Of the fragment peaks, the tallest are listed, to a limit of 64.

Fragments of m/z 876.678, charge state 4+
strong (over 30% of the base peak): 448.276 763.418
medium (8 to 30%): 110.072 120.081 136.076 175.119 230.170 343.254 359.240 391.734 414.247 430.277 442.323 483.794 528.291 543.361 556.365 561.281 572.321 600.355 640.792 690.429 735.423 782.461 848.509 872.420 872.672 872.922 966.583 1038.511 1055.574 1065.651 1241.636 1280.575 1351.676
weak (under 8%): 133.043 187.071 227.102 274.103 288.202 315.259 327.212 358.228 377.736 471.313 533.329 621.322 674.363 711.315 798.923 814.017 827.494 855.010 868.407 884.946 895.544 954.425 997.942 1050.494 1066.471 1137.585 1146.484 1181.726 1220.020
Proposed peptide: (+229.16)-LVNPELAVFC(+57.02)HSGDGC(+57.02)NYGEGGNHFLAALR
Chance of being right: 0.99
Mods: a TMT 6/10/11-plex tag on the N-terminus, carbamidomethylation on C10 and carbamidomethylation on C16
Monoisotopic mass: 3502.6713 Da
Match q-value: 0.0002
Precursor neutral mass: 3502.683 Da
Peak labels: 175.119 [y_1], 288.202 [y_2], 359.240 [y_3], 430.277 [y_4], 543.361 [y_5], 690.429 [y_6], 827.494 [y_7], 414.247 [y_7²⁺], 1055.574 [y_10], 528.291 [y_10²⁺], 1241.636 [y_12], 621.322 [y_12²⁺], 868.407 [y_16²⁺], 954.425 [y_18²⁺], 997.942 [y_19²⁺], 1066.471 [y_20²⁺], 711.315 [y_20³⁺], 1146.484 [y_21²⁺], 1220.020 [y_22²⁺], 343.254 [b_1], 442.323 [b_2], 556.365 [b_3], 782.461 [b_5], 895.544 [b_6], 966.583 [b_7], 1065.651 [b_8], 798.923 [b_12²⁺], 884.946 [b_14²⁺], 1050.494 [b_17²⁺], 315.259 [a_1], 872.420 [parent-NH3⁴⁺], 187.071 [int. GE], 227.102 [int. PE], 110.072 [H immonium], 120.081 [F immonium], 133.043 [C(cam) immonium], 136.076 [Y immonium], 230.170 [intact tag], 872.672 [parent-NH3⁴⁺ M+1], 872.922 [parent-NH3⁴⁺ M+2]

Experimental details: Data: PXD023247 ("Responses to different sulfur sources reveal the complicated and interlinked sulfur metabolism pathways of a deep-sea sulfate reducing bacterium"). The sample was sourced from Oceanidesulfovibrio marinus. Sample details: run type: fraction series; strain: CS1; material: cells. The proteins had been digested by trypsin. How were the spectra acquired? On Q Exactive Plus, using HCD.